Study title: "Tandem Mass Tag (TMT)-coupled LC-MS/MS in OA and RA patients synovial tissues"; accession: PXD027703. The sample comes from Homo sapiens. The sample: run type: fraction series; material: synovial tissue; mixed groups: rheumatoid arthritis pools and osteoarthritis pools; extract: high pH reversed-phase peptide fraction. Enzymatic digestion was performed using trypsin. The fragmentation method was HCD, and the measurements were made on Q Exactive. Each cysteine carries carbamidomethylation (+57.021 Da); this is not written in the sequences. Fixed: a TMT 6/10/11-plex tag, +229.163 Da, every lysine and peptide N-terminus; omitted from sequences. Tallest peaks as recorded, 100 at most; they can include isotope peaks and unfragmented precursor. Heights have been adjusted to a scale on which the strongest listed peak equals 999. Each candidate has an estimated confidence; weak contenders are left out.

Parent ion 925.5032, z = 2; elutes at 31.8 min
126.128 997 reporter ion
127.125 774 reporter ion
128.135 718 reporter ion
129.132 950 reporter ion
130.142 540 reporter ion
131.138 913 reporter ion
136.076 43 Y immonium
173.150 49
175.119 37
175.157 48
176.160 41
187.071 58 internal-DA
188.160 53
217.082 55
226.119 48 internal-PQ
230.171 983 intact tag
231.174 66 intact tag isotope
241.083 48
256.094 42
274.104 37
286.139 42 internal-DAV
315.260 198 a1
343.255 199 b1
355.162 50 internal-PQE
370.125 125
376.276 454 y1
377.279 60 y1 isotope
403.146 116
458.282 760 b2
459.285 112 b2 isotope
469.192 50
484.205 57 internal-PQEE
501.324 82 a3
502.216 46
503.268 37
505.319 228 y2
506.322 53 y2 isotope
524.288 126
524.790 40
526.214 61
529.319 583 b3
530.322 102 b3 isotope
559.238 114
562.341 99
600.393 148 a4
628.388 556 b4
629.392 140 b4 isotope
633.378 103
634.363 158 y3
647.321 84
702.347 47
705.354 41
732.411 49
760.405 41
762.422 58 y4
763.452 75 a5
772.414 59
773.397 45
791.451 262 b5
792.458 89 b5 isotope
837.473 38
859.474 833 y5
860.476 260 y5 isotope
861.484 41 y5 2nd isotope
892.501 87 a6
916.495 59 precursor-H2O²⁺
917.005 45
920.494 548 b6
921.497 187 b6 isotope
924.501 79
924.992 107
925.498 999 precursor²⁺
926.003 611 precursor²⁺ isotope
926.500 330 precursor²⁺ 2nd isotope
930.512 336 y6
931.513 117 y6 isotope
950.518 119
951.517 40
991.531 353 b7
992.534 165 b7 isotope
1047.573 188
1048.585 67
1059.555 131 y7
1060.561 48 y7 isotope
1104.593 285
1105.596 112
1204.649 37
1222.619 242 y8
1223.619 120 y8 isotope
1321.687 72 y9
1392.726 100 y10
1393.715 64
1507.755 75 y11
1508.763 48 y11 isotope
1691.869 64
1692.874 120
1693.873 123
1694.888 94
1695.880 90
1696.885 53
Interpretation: IDAVYEAPQEEK
Assignment confidence: 99%
Lower-ranked matches: nothing close
Modifications: only the fixed ones | Elemental formula: C77[13C]8H134N16[15N]2O27 | Theoretical neutral mass: 1848.9875 Da | Error: +2.4 ppm | Matched intensity: 83% | Stretches of unproven order: none